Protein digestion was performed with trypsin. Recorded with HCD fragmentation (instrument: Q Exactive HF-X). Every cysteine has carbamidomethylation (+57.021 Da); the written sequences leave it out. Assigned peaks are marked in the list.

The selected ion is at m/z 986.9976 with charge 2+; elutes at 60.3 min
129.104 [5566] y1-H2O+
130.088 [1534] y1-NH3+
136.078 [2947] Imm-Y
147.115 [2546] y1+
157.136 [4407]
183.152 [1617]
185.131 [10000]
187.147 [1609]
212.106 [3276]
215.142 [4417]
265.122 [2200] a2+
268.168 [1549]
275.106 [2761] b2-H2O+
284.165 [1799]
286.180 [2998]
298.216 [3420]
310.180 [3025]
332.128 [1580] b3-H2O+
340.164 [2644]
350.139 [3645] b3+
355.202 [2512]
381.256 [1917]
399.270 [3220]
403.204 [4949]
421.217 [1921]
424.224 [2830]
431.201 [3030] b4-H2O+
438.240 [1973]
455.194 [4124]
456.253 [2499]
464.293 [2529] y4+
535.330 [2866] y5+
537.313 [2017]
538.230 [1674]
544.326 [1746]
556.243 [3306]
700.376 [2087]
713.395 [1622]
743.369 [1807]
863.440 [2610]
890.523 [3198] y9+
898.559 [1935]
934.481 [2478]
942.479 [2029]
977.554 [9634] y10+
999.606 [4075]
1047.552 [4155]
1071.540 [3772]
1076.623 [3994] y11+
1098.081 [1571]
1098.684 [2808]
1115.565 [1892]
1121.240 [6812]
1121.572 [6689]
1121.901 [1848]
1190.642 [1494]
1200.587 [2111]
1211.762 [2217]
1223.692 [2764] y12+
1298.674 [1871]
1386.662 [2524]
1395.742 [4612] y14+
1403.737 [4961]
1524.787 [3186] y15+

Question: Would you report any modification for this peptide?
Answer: No, none.

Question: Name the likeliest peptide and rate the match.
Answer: EYGVEGDFVSGANIAGFLK [almost certain]

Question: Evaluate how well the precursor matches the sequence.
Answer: The m/z calculates to 986.9862, so the error is +11.6 ppm.

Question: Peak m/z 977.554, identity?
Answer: The peak at m/z 977.554 comes from y10+, that is, the last 10 residues (SGANIAGFLK), charge 1+.

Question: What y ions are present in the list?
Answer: y1, y4, y5, y9, y10, y11, y12, y14 and y15.

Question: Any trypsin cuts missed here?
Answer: It has none.